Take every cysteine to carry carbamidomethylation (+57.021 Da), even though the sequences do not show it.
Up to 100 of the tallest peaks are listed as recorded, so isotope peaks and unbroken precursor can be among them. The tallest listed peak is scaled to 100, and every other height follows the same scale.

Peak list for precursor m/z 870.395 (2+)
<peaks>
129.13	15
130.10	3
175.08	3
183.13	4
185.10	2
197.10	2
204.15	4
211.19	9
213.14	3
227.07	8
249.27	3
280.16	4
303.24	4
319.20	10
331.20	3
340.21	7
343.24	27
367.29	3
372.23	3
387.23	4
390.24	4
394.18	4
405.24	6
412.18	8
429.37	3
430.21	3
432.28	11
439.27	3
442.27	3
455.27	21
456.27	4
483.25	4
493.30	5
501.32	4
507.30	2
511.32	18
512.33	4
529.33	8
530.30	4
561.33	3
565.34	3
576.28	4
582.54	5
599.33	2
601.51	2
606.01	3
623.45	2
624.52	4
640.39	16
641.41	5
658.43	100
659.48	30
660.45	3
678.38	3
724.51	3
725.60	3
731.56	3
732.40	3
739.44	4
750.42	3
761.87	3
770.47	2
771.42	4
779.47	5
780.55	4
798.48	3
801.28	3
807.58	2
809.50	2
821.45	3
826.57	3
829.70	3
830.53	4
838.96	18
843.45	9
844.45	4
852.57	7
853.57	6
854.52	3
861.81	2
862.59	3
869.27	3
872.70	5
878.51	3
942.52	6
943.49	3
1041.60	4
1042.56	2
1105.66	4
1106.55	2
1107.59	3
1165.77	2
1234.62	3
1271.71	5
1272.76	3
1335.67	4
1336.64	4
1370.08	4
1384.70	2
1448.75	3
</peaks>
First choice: KYITEYVTCQM(ox)CK
Match confidence: 90%
PTMs: oxidation on M11
Formula: C74H118N18O24S3
Explained intensity: 12%
Bonds covered: 7 of 12
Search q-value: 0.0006
Observed mass: 1738.775 Da
Order not fixed by the main ion series: K1-Y2, T8-C9, Q10-K13
Labelled peaks:
* 129.13 = y1-H2O
* 843.45 = y6
* 405.24 = b3
* 942.52 = y7
* 582.54 = y4
* 1335.67 = y10
* 844.45 = y6 13C
* 1105.66 = y8
* 1336.64 = y10 13C
* 1234.62 = y9
* 798.48 = b6
* 943.49 = y7 13C
* 1448.75 = y11
* 565.34 = y4-NH3
* 1106.55 = y8 13C

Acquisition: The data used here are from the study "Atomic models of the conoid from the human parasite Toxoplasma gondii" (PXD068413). The biological material was derived from Toxoplasma gondii. Digestion protease: trypsin. What were the spectra measured on? Orbitrap Eclipse. Fragment tolerance: 0.5 m/z.